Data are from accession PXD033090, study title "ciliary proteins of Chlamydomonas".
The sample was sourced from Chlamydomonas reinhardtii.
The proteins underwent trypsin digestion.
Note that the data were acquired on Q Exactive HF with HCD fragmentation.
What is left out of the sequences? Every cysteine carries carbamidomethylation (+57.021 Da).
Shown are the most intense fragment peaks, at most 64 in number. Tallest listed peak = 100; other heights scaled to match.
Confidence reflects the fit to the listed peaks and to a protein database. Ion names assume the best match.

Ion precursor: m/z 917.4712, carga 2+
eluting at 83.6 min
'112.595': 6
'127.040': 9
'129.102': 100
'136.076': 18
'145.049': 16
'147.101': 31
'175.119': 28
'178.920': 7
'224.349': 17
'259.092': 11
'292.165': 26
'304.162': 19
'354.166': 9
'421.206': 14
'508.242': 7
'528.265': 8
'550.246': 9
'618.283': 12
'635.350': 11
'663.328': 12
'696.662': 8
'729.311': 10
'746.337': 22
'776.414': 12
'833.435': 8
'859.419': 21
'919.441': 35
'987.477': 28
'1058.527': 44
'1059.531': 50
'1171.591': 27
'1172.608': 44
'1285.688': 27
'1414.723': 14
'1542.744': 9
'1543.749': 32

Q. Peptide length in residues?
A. 15 residues long.

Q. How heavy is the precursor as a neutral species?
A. 1832.928 Da, obtained as 2 × (m/z − 1.00728).

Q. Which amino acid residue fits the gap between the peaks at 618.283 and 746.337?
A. It works out to 128.054, which fits glutamine (Q) (residue mass 128.059).

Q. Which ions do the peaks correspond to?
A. 1059.531 y9 13C, 1058.527 y9, 987.477 y8, 175.119 y1, 1171.591 y10, 292.165 b2, 746.337 y6, 859.419 y7, 304.162 y2, 136.076 imm(Y), 421.206 b3, 776.414 b6, 618.283 y5, 663.328 b5, 259.092 EE internal, 635.350 b11-18^2+, 729.311 y6-17, 1542.744 y13, 550.246 b4

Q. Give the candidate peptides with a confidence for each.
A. {"YKEELLAQIQANEER": "99%"}

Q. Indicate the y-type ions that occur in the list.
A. y1, y2, y5, y6, y7, y8, y9, y10 and y13.